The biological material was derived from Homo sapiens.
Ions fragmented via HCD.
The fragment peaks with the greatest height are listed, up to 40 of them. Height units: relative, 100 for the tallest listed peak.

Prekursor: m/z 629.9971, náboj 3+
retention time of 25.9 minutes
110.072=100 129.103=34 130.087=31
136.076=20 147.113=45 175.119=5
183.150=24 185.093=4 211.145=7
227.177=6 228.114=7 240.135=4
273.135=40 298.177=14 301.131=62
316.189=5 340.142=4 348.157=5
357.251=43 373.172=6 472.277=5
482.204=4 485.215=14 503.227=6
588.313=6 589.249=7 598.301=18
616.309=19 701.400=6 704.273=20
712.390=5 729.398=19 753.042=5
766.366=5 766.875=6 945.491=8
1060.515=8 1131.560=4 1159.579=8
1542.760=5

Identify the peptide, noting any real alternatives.
* HYTTILVDSEKEDPIK [99%]

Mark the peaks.
ion	m/z
imm. H	110.072
b2+	301.131
y1+	147.113
y3+	357.251
a2+	273.135
y1-H2O+	129.103
y1-NH3+	130.087
int PI-CO	183.150
imm. Y	136.076
b6+	729.398
b5+	616.309
b5-H2O+	598.301
int TTI-H2O	298.177
b4-H2O+	485.215
y9+	1060.515
y8+	945.491
b10+	1159.579
int PI	211.145
int KED	373.172
b4+	503.227
int IL	227.177
a5+	588.313
a6+	701.400
y4+	472.277
y6-NH3+	712.390
b13++	766.366
int TTI	316.189

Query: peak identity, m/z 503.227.
The peak at m/z 503.227 is b4+: the first 4 residues (HYTT), charge 1+.

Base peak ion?
For m/z 110.072, the assignment is imm. H: the immonium ion of histidine.

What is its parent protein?
Klotho (KL, Q9UEF7), residues 808 to 823.

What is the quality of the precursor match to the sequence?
+3.7 ppm, based on a calculated m/z of 629.9948.